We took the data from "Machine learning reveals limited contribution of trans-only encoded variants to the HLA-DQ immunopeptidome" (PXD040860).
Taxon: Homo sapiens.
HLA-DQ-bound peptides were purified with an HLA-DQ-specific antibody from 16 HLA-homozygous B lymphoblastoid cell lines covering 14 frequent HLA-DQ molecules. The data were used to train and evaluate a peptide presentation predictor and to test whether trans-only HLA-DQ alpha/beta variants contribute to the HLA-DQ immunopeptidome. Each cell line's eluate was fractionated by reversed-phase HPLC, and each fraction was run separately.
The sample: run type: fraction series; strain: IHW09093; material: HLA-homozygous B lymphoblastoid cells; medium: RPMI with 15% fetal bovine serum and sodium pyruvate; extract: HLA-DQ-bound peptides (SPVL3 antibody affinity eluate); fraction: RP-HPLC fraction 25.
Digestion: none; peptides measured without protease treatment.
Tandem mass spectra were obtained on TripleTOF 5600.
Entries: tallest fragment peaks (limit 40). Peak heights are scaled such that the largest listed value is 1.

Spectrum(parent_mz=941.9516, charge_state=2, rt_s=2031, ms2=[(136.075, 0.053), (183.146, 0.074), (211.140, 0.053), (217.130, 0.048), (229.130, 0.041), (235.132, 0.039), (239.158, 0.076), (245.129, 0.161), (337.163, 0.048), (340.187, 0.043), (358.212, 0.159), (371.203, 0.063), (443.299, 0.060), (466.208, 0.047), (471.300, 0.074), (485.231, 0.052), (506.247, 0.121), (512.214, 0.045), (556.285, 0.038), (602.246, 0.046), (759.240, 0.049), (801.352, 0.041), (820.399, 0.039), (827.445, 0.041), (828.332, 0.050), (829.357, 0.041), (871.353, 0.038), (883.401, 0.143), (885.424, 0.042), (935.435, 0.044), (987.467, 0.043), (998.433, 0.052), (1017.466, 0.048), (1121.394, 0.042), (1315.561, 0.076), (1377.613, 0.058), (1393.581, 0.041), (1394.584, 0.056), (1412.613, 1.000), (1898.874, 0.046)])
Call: LPFLPSTEDVYDCRVE 0.90
Modified residues: none; Formula: C84H127N19O28S; Calculated mass: 1881.8819 Da; Backbone bonds with an ion: 8 of 15; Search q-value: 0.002; Order taken from the database: S6-E8, V10-D12, C13-E16
Peak assignments: imm(Y) 136.075; a2 183.146; b2 211.140; int PF 245.129; b3 358.212; b4 471.300; y4 506.247; y7 883.401; y15²⁺ 885.424; y8 998.433; y11 1315.561; y12-H2O 1394.584; y12 1412.613